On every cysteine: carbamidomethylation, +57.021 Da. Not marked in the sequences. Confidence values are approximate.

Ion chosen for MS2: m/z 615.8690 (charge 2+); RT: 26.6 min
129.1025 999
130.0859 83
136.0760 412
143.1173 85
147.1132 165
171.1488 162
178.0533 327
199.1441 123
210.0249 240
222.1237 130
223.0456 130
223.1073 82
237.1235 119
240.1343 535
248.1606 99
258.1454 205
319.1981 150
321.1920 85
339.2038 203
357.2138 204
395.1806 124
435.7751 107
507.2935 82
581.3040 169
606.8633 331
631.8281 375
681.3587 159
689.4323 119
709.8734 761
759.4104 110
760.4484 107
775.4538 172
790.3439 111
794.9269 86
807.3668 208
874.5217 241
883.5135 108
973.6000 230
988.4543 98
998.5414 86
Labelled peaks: y1 +K at 147.1132; y2 +T at 248.1606; y3 +A at 319.1981; y7 at 775.4538; y8 +V at 874.5217; y9 +V at 973.6000; b2 +EK at 258.1454; b3 +V at 357.2138; y1-H2O at 129.1025; y1-NH3 at 130.0859; b2-H2O at 240.1343; b3-H2O at 339.2038; precursor-H2O 2+ at 606.8633
ID: EKVVETLIATK
Probability correct: 0.99
Competing matches: none
Modifications: none; Chemical formula: C55H99N13O18; Cleavages seen: 6 of 10; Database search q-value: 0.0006; Source protein: Nascent polypeptide-associated complex subunit alpha (nacA, Q54U07); Taxon: Dictyostelium discoideum; Observed mass: 1229.723 Da; Order taken from the database: E1-K2, E5-I8

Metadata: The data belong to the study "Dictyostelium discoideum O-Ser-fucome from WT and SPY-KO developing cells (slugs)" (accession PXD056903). Species of origin: Dictyostelium discoideum. The sample: strain: AX3; genotype: wild type; treatment: immunoprecipitation with anti-O-Ser-fucose antibody; extract: anti-FOS immunoprecipitate. Protein cleavage by trypsin. These are HCD spectra acquired on Q Exactive Plus.